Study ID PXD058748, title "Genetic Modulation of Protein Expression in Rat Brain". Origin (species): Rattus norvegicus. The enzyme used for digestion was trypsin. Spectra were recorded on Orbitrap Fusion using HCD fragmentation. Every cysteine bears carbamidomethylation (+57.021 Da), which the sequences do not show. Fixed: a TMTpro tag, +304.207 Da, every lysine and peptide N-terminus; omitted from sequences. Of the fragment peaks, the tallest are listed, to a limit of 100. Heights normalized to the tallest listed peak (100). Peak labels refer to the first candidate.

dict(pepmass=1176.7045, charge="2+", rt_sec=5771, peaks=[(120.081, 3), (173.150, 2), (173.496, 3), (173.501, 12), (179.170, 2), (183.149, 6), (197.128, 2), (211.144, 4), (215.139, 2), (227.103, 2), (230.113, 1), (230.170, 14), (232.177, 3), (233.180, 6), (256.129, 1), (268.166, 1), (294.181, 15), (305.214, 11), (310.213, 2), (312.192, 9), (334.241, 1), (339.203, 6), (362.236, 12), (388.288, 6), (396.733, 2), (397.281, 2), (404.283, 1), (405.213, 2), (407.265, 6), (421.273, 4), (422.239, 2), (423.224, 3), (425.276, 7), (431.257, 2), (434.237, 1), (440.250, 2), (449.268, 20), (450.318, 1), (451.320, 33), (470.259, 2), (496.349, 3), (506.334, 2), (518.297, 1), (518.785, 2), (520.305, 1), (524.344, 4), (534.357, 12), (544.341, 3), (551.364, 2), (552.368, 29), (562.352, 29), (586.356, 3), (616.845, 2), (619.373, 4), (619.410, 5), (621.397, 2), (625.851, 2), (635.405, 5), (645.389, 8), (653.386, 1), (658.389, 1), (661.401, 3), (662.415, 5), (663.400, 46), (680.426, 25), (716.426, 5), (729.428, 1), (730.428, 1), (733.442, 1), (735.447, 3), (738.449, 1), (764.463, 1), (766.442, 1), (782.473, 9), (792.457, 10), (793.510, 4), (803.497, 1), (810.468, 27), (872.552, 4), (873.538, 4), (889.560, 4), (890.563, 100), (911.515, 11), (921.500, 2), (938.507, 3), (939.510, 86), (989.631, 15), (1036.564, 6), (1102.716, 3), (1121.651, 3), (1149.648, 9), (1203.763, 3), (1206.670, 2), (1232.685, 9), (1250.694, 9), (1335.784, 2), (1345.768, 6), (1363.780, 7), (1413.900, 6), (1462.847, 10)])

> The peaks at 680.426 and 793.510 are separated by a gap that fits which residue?
Spacing 113.084 -> leucine or isoleucine (L/I), residue mass 113.084.

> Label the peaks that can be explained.
451.320 y1
552.368 y2
680.426 y3
793.510 y4
890.563 y5
989.631 y6
1102.716 y7
1203.763 y8
1413.900 y10
362.236 b1
449.268 b2
562.352 b3
663.400 b4
810.468 b5
939.510 b6
1036.564 b7
1149.648 b8
1250.694 b9
1363.780 b10
1462.847 b11
662.415 y3-H2O
872.552 y5-H2O
873.538 y5-NH3
431.257 b2-H2O
544.341 b3-H2O
645.389 b4-H2O
792.457 b5-H2O
921.500 b6-H2O
1232.685 b9-H2O
1345.768 b10-H2O
334.241 a1
421.273 a2
534.357 a3
635.405 a4
782.473 a5
911.515 a6
1121.651 a8
1335.784 a10
183.149 int PL-CO
197.128 int VP
211.144 int PL
215.139 int LT
227.103 int EP
230.113 int QT
294.181 int PLT-H2O
310.213 int LVP
312.192 int PLT
339.203 int PIQ
425.276 int PLTL
440.250 int PIQT
524.344 int PLTLV
621.397 int PLTLVP
120.081 imm F
305.214 whole tag

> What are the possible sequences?
GSLTFEPLTLVPIQTK [0.99]

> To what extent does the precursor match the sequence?
Calculated m/z 1176.7053 implies an error of -0.7 ppm.